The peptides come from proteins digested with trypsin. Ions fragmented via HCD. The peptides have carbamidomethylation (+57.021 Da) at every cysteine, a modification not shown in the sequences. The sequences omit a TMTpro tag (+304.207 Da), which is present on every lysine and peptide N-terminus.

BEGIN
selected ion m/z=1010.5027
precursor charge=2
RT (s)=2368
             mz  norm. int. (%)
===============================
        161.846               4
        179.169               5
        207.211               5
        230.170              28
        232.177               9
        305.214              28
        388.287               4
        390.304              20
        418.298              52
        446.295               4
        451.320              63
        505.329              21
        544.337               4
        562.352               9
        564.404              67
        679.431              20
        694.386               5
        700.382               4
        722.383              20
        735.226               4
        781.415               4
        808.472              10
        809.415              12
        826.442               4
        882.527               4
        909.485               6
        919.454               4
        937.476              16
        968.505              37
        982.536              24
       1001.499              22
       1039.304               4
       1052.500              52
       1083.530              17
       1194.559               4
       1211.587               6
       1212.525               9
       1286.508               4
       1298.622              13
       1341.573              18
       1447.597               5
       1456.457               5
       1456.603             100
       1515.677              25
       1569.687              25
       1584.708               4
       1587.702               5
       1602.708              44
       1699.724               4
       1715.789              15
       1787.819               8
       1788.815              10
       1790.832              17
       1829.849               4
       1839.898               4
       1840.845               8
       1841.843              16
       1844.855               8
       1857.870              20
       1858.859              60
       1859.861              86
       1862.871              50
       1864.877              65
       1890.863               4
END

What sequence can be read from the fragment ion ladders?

Precursor m/z 1010.5027, charge 2+, neutral mass 2018.991 Da.

The y ions, taken from the C-terminus, build up from water plus a proton (19.018):
y1 451.320: +432.302 = K(+304.21)
y2 564.404: +113.084 = L/I
y3 679.431: +115.027 = D
y4 808.472: +129.041 = E
y5 968.505: +160.033 = C(+57.02)
y6 1083.530: +115.025 = D
y7 1211.587: +128.057 = Q
y8 1298.622: +87.035 = S
y10 1515.677: +217.055 = a gap that fits C(+57.02) + G (order open)
y11 1602.708: +87.031 = S
From the final y ion to the full peptide (MH+): 417.29 = L/I with the terminal +304.21

Starting from a proton (1.007), the b series reads from the N-terminus:
b1 418.298: +417.291 = L/I with the terminal +304.21
b2 505.329: +87.031 = S
b3 562.352: +57.023 = G
b4 722.383: +160.031 = C(+57.02)
b5 809.415: +87.032 = S
b6 937.476: +128.061 = Q
b7 1052.500: +115.024 = D
b8 1212.525: +160.025 = C(+57.02)
b9 1341.573: +129.048 = E
b10 1456.603: +115.030 = D
b11 1569.687: +113.084 = L/I
Gap from the last b ion to MH+ - H2O: 432.30 = K(+304.21)

LSGCSQDCEDLK matches; calculated mass 2018.990 Da. The ladders do not distinguish L from I.

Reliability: 99%
Interpreted peaks: whole tag 305.21, a1 390.30, b1 418.30, y1 451.32, b2 505.33, b3-H2O 544.34, b3 562.35, y2 564.40, y3 679.43, a4 694.39, b4 722.38, a5 781.42, y4 808.47, b5 809.42, b6 937.48, y5 968.51, precursor-H2O++ 1001.50, b7 1052.50, y6 1083.53, y7-NH3 1194.56, y7 1211.59, b8 1212.53, y8 1298.62, b9 1341.57, b10 1456.60, y10 1515.68, b11 1569.69, y11-H2O 1584.71, y11 1602.71